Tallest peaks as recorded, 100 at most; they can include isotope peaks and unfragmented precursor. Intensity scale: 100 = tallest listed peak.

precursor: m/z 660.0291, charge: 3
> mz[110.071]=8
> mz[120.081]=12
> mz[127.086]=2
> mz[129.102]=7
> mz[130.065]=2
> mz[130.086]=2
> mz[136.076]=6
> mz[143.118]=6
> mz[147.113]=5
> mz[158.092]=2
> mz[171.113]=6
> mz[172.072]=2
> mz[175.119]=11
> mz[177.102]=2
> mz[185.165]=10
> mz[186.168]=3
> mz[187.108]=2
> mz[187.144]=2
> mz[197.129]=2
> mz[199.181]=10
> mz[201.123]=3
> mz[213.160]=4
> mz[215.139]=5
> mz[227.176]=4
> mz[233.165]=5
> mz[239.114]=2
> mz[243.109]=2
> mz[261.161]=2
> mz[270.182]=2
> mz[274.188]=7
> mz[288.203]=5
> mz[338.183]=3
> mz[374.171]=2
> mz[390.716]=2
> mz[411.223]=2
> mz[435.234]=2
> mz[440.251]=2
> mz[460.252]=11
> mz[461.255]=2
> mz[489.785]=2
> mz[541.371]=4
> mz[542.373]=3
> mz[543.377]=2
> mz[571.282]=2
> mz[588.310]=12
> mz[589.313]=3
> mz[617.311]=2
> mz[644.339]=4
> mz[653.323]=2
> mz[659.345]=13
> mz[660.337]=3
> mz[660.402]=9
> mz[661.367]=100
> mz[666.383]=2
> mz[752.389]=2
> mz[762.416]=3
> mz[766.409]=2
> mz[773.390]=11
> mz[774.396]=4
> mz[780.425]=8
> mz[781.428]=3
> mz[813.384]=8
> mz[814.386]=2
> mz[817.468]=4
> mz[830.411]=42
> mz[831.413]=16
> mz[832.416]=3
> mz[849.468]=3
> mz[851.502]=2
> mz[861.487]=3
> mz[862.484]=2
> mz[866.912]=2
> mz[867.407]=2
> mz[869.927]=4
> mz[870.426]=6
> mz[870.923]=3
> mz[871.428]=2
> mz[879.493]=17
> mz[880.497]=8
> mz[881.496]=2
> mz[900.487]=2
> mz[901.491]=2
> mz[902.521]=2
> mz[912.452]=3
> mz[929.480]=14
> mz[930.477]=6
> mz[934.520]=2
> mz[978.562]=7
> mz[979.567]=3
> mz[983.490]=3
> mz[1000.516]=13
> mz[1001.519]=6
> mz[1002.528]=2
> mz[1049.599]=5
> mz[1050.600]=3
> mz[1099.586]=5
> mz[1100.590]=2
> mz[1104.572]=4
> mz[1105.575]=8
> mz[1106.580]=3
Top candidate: LLGDGPLGGVVAVGNAQGEVR (almost certain, 99%)
Chemical formula: C85H144N26O28; Error: +0.6 ppm; Intensity explained: 50%; Bonds covered: 12 of 20; Measured neutral mass: 1977.065 Da
Matched peaks:
175.119 → y1
274.188 → y2
460.252 → y4
588.310 → y5
773.390 → y7
830.411 → y8
929.480 → y9
1000.516 → y10
1099.586 → y11
227.176 → b2
666.383 → b7
780.425 → b9
879.493 → b10
978.562 → b11
1049.599 → b12
158.092 → y1-NH3
571.282 → y5-NH3
813.384 → y8-NH3
912.452 → y9-NH3
983.490 → y10-NH3
762.416 → b9-H2O
861.487 → b10-H2O
199.181 → a2
851.502 → a10
143.118 → internal LG-CO
171.113 → internal LG
172.072 → internal GN
243.109 → internal GNA
270.182 → internal VVA
461.255 → y4 isotope
589.313 → y5 isotope
774.396 → y7 isotope
781.428 → b9 isotope
814.386 → y8-NH3 isotope
831.413 → y8 isotope
832.416 → y8 2nd isotope
862.484 → b10-H2O isotope
880.497 → b10 isotope
881.496 → b10 2nd isotope
930.477 → y9 isotope
979.567 → b11 isotope
1001.519 → y10 isotope
1002.528 → y10 2nd isotope
1050.600 → b12 isotope
1100.590 → y11 isotope

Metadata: The proteins were cleaved with trypsin. Spectra from Orbitrap Exploris 480, fragmentation method HCD.